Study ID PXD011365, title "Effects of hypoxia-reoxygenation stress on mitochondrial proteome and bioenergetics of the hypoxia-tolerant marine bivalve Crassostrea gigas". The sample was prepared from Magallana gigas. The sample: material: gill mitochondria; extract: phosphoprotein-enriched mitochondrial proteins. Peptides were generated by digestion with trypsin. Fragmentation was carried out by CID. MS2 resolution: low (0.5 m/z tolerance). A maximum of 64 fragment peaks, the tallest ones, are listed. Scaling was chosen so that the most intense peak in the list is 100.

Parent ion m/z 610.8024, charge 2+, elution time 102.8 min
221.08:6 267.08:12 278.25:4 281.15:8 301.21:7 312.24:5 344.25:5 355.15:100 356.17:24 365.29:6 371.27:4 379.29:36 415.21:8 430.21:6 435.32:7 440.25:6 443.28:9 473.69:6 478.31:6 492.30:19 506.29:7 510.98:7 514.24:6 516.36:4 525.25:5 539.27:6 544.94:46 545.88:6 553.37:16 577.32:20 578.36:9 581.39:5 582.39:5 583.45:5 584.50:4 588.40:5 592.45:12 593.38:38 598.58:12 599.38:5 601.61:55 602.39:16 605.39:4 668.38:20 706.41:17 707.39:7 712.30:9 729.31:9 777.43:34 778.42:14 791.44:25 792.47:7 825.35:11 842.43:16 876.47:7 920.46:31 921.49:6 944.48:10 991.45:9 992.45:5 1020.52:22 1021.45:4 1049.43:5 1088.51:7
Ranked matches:
- NGEEWLITMK [0.99]
Mods: none | Calculated monoisotopic mass: 1219.5907 Da | Error: -0.4 ppm | Bond coverage: 7 of 9 | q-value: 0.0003 | Protein: Major vault protein (CGI_10024475, K1QQR1) | Measured neutral mass: 1219.590 Da | Order taken from the database: N1-G2, M9-K10
Fragment ions:
221.08 6 ?
267.08 12 ?
278.25 4 y2
281.15 8 ?
301.21 7 b3
312.24 5 ?
344.25 5 ?
355.15 100 ?
356.17 24 ?
365.29 6 ?
371.27 4 ?
379.29 36 y3
415.21 8 ?
430.21 6 b4
435.32 7 ?
440.25 6 ?
443.28 9 ?
473.69 6 ?
478.31 6 ?
492.30 19 y4
506.29 7 ?
510.98 7 ?
514.24 6 ?
516.36 4 ?
525.25 5 y8++
539.27 6 ?
544.94 46 y9-H2O++
545.88 6 ?
553.37 16 ?
577.32 20 ?
578.36 9 ?
581.39 5 ?
582.39 5 ?
583.45 5 ?
584.50 4 ?
588.40 5 y5-NH3
592.45 12 ?
593.38 38 ?
598.58 12 ?
599.38 5 ?
601.61 55 parent-H2O++
602.39 16 ?
605.39 4 y5
668.38 20 ?
706.41 17 ?
707.39 7 ?
712.30 9 b6-NH3
729.31 9 b6
777.43 34 ?
778.42 14 ?
791.44 25 y6
792.47 7 y6 isotope
825.35 11 b7-NH3
842.43 16 b7
876.47 7 ?
920.46 31 y7
921.49 6 y7 isotope
944.48 10 ?
991.45 9 ?
992.45 5 ?
1020.52 22 ?
1021.45 4 ?
1049.43 5 ?
1088.51 7 y9-H2O